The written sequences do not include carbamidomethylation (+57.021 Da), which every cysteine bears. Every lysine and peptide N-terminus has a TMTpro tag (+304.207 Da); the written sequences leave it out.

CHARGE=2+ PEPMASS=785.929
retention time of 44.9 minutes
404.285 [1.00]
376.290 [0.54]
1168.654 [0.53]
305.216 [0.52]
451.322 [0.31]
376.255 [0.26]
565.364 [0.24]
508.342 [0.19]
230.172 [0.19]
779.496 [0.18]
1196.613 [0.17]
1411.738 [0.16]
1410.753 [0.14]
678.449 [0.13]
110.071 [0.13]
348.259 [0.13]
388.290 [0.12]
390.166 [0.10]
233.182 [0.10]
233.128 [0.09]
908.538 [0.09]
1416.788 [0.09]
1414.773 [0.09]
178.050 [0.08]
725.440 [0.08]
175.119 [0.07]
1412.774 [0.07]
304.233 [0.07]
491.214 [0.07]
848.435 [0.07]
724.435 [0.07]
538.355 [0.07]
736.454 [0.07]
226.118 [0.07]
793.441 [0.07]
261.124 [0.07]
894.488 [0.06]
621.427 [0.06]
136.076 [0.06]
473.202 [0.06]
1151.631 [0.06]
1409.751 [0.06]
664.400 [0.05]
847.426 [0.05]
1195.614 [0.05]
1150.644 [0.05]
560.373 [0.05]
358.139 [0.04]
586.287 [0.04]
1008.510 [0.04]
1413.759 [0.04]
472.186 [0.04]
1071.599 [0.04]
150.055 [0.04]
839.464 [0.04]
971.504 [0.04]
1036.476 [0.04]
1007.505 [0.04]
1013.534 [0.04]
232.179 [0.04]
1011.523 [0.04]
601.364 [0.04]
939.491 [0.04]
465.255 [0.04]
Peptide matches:
- APQMDWSK (good, 90%)
Chemical formula: C58[13C]14H113N13[15N]4O19S
Explained intensity: 20%
Cleavages seen: 6 of 7
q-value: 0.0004
Source protein: Na(+)/H(+) exchange regulatory cofactor NHE-RF1 (NHERF1, O14745)
Observed mass: 1569.843 Da
Residues whose order the peaks leave open: P2-Q3
Annotated peaks:
m/z 305.216: whole tag
m/z 348.259: a1
m/z 376.255: b1
m/z 451.322: y1
m/z 538.355: y2
m/z 601.364: b3
m/z 724.435: y3
m/z 839.464: y4
m/z 847.426: b5
m/z 1195.614: y7

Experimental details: Taxon: Homo sapiens. Sample details: material: cells. Enzymatic digestion was performed using trypsin. How were the ions fragmented? By HCD.